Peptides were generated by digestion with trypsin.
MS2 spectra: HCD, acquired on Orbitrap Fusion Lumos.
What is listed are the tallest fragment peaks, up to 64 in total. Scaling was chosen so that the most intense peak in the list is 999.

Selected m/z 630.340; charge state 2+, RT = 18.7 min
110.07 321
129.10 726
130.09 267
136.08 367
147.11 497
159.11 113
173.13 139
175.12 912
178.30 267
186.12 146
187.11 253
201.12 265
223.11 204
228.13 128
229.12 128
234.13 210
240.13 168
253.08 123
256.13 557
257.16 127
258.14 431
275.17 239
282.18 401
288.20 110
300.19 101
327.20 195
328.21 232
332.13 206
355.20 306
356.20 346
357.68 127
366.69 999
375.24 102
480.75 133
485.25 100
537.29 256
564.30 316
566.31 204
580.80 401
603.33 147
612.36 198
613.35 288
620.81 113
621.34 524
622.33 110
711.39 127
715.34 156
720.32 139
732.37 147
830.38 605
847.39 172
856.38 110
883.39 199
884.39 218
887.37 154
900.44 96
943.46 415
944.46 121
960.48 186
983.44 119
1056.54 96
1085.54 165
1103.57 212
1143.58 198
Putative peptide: VSIIDETNGRR - 0.99
Modifications: none; Molecular formula: C51H90N18O19; Calculated monoisotopic mass: 1258.6630 Da; Share of listed intensity explained: 44%; Bonds covered: 7 of 10; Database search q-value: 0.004; Stretches of unproven order: T7-R10
Fragment matches:
110.07 321 unassigned
129.10 726 unassigned
130.09 267 unassigned
136.08 367 unassigned
147.11 497 unassigned
159.11 113 a2
173.13 139 int SI-CO
175.12 912 y1
178.30 267 unassigned
186.12 146 unassigned
187.11 253 b2
201.12 265 int SI
223.11 204 unassigned
228.13 128 unassigned
229.12 128 int ID
234.13 210 unassigned
240.13 168 unassigned
253.08 123 unassigned
256.13 557 unassigned
257.16 127 unassigned
258.14 431 unassigned
275.17 239 unassigned
282.18 401 b3-H2O
288.20 110 unassigned
300.19 101 b3
327.20 195 unassigned
328.21 232 unassigned
332.13 206 unassigned
355.20 306 unassigned
356.20 346 unassigned
357.68 127 y6-H2O++
366.69 999 y6++
375.24 102 unassigned
480.75 133 y8++
485.25 100 y4-NH3
537.29 256 y9++
564.30 316 unassigned
566.31 204 unassigned
580.80 401 y10++
603.33 147 y5
612.36 198 unassigned
613.35 288 unassigned
620.81 113 unassigned
621.34 524 prec-H2O++
622.33 110 unassigned
711.39 127 unassigned
715.34 156 y6-NH3
720.32 139 unassigned
732.37 147 y6
830.38 605 y7-NH3
847.39 172 y7
856.38 110 unassigned
883.39 199 unassigned
884.39 218 unassigned
887.37 154 unassigned
900.44 96 unassigned
943.46 415 y8-NH3
944.46 121 unassigned
960.48 186 y8
983.44 119 unassigned
1056.54 96 y9-NH3
1085.54 165 b10
1103.57 212 unassigned
1143.58 198 y10-NH3